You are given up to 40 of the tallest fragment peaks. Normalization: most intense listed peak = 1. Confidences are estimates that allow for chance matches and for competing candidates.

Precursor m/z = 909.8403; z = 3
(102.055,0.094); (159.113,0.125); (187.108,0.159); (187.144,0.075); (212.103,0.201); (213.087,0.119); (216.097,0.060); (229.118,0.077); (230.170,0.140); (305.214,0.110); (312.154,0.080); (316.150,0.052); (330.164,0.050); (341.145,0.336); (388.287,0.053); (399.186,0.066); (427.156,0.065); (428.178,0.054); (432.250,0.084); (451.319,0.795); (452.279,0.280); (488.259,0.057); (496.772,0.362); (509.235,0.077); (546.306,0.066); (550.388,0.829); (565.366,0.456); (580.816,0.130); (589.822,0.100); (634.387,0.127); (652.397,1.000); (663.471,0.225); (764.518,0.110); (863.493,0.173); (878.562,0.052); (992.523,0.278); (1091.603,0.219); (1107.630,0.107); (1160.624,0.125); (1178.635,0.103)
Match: (+304.21)-FISPNEVSVETIDGGNTIVK(+304.21)
Certainty: confident
Formula: C109[13C]14H201N25[15N]4O39
Calculated monoisotopic mass: 2726.4988 Da
Error: +0.1 ppm
Share of listed intensity explained: 78%
Backbone bonds with an ion: 12 of 19
Order not shown by the fragments: P4-N5, E6-V7, V9-I12, D13-G15
Interpreted peaks:
652.397  b3
550.388  y2
451.319  y1
565.366  b2
341.145  PNE internal
452.279  b1
663.471  y3
1091.603  b7
212.103  PN internal
863.493  b5
187.108  VS internal
634.387  b3-H2O
159.113  VS-CO internal
1160.624  b8-H2O
764.518  y4
305.214  tag ion
1107.630  y8
1178.635  b8
102.055  imm. E
312.154  VET-H2O internal
229.118  EV internal
216.097  NT internal
428.178  SPNE internal
878.562  y5
316.150  EVS internal
330.164  VET internal

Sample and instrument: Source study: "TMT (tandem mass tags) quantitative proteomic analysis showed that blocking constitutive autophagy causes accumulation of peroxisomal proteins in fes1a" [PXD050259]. Species: Arabidopsis thaliana. Conditions of this sample: material: seedlings; medium: MS solid medium. Proteins were proteolysed with trypsin. How were the spectra acquired? On Q Exactive HF, using HCD.